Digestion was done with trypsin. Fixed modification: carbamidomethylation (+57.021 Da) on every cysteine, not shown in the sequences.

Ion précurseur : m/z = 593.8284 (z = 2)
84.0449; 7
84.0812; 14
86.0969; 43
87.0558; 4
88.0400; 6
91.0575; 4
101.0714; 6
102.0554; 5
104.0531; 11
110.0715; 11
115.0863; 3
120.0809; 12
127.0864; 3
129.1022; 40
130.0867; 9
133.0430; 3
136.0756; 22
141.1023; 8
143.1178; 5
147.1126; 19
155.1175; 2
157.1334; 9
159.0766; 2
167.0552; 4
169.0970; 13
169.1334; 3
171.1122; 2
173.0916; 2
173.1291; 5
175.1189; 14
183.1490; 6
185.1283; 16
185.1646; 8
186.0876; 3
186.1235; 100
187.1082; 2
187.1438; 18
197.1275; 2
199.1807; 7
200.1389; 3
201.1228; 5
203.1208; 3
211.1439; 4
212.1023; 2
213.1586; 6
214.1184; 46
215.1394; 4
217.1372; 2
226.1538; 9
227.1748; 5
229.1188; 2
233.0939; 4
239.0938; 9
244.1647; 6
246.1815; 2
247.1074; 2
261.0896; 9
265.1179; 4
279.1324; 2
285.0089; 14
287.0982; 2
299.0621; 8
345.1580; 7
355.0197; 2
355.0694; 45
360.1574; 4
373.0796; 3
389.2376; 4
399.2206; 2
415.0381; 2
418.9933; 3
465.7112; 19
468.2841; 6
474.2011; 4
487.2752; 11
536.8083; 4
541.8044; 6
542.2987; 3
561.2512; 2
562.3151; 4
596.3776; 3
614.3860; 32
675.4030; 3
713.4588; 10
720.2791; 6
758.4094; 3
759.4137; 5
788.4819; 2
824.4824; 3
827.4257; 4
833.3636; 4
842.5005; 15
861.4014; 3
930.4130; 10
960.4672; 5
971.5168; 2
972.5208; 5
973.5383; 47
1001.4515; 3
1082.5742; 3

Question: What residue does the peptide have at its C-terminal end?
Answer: Lysine, i.e. K.

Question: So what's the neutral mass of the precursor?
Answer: It comes to 1185.642 Da, via (m/z − 1.00728) × 2.

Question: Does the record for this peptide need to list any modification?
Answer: None.

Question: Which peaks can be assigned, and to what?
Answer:
y1+ 147.1126
y3+ 389.2376
y5+ 614.3860
y6+ 713.4588
y7+ 842.5005
y8+ 973.5383
y8++ 487.2752
y9++ 536.8083
b2+ 214.1184
b3+ 345.1580
b4+ 474.2011
y1-H2O+ 129.1022
y1-NH3+ 130.0867
y5-H2O+ 596.3776
y7-H2O+ 824.4824
a1+ 87.0558
a2+ 186.1235
int(VP-CO) 169.1334
int(VP) 197.1275
int(EV-CO) 201.1228
int(PK) 226.1538
int(EV) 229.1188
int(ME-CO) 233.0939
int(ME) 261.0896
int(VME) 360.1574
int(PKLE) 468.2841
imm. E-H2O 84.0449
imm. K-NH3 84.0812
imm. L/I 86.0969
imm. E 102.0554
imm. M 104.0531

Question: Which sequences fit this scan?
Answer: NVMEVPKLEK
Match confidence: high, 99%

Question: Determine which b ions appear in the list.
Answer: b2, b3 and b4.

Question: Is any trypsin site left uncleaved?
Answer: n = 1; after K7.